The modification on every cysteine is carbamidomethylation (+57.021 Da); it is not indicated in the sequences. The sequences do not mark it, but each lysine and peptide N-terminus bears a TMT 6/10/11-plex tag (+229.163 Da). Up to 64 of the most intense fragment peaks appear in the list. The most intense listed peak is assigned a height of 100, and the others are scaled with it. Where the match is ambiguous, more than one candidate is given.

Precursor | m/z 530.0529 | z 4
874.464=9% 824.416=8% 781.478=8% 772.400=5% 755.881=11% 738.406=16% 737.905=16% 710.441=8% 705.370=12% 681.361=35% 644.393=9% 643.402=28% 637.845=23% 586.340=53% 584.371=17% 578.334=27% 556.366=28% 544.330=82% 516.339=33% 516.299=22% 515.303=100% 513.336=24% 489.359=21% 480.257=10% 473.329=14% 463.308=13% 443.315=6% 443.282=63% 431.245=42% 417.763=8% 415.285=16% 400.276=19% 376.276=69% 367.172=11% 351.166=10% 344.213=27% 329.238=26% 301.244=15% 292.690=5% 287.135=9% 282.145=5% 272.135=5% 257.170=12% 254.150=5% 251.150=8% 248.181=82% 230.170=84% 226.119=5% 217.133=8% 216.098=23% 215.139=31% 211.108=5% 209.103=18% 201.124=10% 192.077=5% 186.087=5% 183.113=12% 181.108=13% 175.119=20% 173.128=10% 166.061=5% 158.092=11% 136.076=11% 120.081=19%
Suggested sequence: SGGIVISPFRLEELTNR (prob. 90%)
Mass error: -0.9 ppm; Intensity explained: 29%; Backbone bonds with an ion: 7 of 16; Order taken from the database: S1-G3, P8-R10, L11-N16
Peak assignments: whole tag (230.170); b_4 (544.330); b_3 (431.245); y_11²⁺ (681.361); b_5 (643.402); y_10²⁺ (637.845); y_1 (175.119); immonium F (120.081); y_12²⁺ 13C (738.406); y_12²⁺ (737.905); y_1-NH3 (158.092); y_7 (874.464); y_2-NH3 (272.135); int(PFRLEE) (772.400)

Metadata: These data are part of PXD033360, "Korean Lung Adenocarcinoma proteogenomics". Organism: Homo sapiens. The proteins had been digested by trypsin. Recorded with HCD fragmentation (instrument: Q Exactive).